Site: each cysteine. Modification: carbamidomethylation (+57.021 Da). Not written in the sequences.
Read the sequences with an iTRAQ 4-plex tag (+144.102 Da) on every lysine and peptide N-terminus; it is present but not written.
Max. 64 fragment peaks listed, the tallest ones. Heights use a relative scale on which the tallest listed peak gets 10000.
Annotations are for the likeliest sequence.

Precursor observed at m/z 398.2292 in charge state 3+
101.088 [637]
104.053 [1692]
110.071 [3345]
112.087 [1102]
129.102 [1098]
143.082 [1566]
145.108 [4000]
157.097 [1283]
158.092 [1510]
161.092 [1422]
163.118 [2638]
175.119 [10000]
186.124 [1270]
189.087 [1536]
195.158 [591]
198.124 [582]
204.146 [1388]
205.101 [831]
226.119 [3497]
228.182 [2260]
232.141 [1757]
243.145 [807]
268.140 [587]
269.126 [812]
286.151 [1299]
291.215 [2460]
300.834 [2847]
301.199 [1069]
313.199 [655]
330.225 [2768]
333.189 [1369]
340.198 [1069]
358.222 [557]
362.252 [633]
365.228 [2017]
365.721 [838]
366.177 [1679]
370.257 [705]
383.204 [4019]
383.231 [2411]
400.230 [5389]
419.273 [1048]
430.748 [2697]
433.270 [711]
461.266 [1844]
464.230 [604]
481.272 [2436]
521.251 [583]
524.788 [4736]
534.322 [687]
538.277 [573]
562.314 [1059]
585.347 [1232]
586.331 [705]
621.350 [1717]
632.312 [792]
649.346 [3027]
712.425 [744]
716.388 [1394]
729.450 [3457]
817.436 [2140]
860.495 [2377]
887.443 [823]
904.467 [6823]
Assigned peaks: 104.05: imm(M), 112.09: imm(R-NH3), 145.11: tag ion, 158.09: y1-NH3, 175.12: y1, 204.15: a1, 232.14: b1, 286.15: y2-NH3, 333.19: b2, 365.23: y5++, 383.20: y3-NH3, 400.23: y3, 430.75: y6++, 461.27: int MGK, 464.23: b3, 481.27: y7++, 521.25: b4, 562.31: int TMGK, 712.43: y5-NH3, 729.45: y5, 860.50: y6
Leading candidate: STMGKPQR - 99%
Mods: only the fixed ones
Molecular formula: C44[13C]6H89N15[15N]2O14S
Calculated monoisotopic mass: 1191.6638 Da
Error: +1.7 ppm
Bond coverage: 6 of 7
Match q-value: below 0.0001
From protein: Large ribosomal subunit protein uL1 (Rpl10a, P53026)
Protein positions: 208-215
Order not shown by the fragments: P6-Q7

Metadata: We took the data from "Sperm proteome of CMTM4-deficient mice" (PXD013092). In terms of species, the sample is from Mus musculus. Experimental condition: material: sperm; itraq mix: Cmtm4 knockout and wild type. The proteins were cleaved with trypsin. MS instrument: Q Exactive.